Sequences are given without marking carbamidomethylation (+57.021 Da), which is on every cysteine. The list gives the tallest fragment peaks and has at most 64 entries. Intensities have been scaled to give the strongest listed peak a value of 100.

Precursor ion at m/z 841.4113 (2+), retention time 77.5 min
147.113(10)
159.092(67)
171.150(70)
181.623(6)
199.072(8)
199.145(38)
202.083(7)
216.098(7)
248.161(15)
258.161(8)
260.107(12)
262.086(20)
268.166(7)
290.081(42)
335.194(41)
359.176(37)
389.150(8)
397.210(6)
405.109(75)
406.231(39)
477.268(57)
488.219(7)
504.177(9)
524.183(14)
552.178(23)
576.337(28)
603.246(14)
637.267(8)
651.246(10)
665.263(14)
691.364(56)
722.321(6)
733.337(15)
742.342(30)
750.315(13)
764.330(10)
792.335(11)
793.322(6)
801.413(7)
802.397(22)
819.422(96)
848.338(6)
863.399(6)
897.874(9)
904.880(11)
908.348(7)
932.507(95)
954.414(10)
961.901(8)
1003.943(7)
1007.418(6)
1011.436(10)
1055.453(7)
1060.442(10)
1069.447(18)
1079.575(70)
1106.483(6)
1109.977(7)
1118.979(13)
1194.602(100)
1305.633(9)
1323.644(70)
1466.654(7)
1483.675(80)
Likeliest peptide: VVCEDFLQDVAASTK
Probability: 99%
Elemental formula: C72H116N18O26S
Monoisotopic mass: 1680.8029 Da
Explained intensity: 79%
Cleavages seen: 13 of 14
Observed mass: 1680.808 Da
Order not fixed by the main ion series: none
Fragment assignments: y11 1194.602; y8 819.422; y9 932.507; y13 1483.675; int(CED) 405.109; y10 1079.575; a2 171.150; y12 1323.644; y5 477.268; y7 691.364; int(CE) 290.081; y3 335.194; y4 406.231; b2 199.145; b3 359.176; y13 2+ 742.342; y6 576.337; int(CEDF) 552.178; y8-NH3 802.397; int(CE-CO) 262.086; y13-H2O 2+ 733.337; y2 248.161; b5 603.246; b6 750.315; int(VC) 260.107; y1 147.113; y12-H2O 1305.633; int(VCED) 504.177; int(VCE) 389.150; b4 488.219; y8-H2O 801.413; y13-NH3 1466.654; a6 722.321; b7 863.399; b9 1106.483

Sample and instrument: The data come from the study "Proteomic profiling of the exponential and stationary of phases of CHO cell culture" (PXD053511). Sample origin: Cricetulus griseus. The sample: strain: CHO-K1GS (non-antibody producing); material: cell pellet; medium: CD FortiCHO with 4 mM L-glutamine; treatment: cycloheximide before harvest; dose: 100 µg/ml for 5 min; time: 96 h (exponential phase). Cleaved with trypsin. The instrument in this experiment was Orbitrap Eclipse; ions were fragmented by HCD.